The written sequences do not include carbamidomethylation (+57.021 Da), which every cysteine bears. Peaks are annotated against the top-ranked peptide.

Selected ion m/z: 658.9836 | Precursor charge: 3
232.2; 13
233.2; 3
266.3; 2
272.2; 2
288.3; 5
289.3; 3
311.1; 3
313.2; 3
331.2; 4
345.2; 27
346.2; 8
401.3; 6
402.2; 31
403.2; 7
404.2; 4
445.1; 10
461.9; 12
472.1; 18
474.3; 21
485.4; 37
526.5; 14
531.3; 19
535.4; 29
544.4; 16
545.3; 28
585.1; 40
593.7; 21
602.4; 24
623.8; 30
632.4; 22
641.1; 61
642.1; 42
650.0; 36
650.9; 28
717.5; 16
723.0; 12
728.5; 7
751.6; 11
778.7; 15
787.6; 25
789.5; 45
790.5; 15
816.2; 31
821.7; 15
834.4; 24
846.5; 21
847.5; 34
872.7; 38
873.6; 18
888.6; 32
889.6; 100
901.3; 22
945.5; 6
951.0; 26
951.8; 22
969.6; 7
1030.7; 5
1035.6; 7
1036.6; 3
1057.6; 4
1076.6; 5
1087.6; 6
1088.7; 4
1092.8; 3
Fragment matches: nothing assigned
ID: no confident match
Precursor neutral mass: 1973.929 Da

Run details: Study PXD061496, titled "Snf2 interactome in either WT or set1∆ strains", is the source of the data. The specimen is from Saccharomyces cerevisiae. Experimental condition: material: Snf2-GFP affinity purification; extract: GFP nanobody pull-down, in-gel trypsin digest. Peptides were produced with trypsin as the protease. Instrument | Orbitrap Fusion. Expect fragment mass errors of up to 0.5 m/z.